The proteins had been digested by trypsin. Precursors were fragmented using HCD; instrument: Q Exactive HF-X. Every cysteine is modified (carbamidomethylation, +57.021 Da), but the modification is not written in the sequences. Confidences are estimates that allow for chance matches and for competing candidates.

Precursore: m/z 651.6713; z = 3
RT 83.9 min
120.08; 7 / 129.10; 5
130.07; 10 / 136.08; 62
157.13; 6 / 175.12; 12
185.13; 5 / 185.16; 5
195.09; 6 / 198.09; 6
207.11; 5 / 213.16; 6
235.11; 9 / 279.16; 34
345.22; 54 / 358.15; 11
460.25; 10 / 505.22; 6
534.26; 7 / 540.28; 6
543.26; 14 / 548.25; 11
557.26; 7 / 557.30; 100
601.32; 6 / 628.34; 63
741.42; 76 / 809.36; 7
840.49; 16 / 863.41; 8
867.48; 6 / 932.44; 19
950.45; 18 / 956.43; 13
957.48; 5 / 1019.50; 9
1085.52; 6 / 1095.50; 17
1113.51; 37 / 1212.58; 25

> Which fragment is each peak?
175.12 is y1, 345.22 is y3, 460.25 is y4, 557.30 is y5, 279.16 is y5²⁺, 628.34 is y6, 741.42 is y7, 840.49 is y8, 863.41 is b9, 950.45 is b10, 1113.51 is b11, 557.26 is b11²⁺, 1212.58 is b12, 540.28 is y5-NH3, 932.44 is b10-H2O, 1095.50 is b11-H2O, 548.25 is b11-H2O²⁺, 1085.52 is a11, 157.13 is int. LA-CO, 185.13 is int. LA, 185.16 is int. VL-CO, 195.09 is int. HG, 213.16 is int. VL, 136.08 is immonium Y

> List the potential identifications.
{"TGLGPHGGWSYVLAPDGIR": "99%"}